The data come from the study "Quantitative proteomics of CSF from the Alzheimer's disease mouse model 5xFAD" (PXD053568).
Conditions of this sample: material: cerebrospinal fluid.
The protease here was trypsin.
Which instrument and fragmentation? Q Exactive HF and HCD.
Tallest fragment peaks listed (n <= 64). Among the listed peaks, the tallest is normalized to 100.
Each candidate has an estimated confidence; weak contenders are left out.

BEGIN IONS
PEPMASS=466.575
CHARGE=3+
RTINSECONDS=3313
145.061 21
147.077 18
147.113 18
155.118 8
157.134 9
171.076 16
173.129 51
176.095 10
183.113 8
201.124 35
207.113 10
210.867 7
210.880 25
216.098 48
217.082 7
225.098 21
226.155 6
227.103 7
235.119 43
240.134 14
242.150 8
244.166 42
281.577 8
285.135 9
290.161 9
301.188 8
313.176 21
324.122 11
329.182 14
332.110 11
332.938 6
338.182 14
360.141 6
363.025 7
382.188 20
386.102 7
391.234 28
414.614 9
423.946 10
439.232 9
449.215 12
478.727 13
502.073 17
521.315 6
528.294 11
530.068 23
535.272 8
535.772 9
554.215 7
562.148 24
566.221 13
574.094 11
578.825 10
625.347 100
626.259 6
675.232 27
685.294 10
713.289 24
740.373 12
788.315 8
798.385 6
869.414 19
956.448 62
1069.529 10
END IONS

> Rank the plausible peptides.
LSGALSEDPHFPK (0.99)

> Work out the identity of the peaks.
145.061 = SG internal, 147.113 = y(1), 173.129 = a(2), 183.113 = b(2)-H2O, 201.124 = b(2), 216.098 = SGA internal, 217.082 = SE internal, 226.155 = y(2)-H2O, 235.119 = PH internal, 240.134 = b(3)-H2O, 242.150 = GAL internal, 244.166 = y(2), 285.135 = HF internal, 301.188 = a(4), 313.176 = y(5)(2+), 329.182 = b(4), 332.110 = SED internal, 382.188 = PHF internal, 391.234 = y(3), 478.727 = y(8)(2+), 528.294 = y(4), 535.272 = y(9)(2+), 535.772 = y(9)(2+) iso1, 625.347 = y(5), 740.373 = y(6), 869.414 = y(7), 956.448 = y(8), 1069.529 = y(9)

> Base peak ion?
At m/z 625.347 the ion is y(5), which denotes the last 5 residues (PHFPK), charge 1+.

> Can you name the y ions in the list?
y1, y2, y3, y4, y5, y6, y7, y8 and y9.

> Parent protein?
Sulfhydryl oxidase 1 (Qsox1, Q8BND5), residues 491 to 503.

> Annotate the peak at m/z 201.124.
It is b(2) at m/z 201.124: the first 2 residues (LS), charge 1+.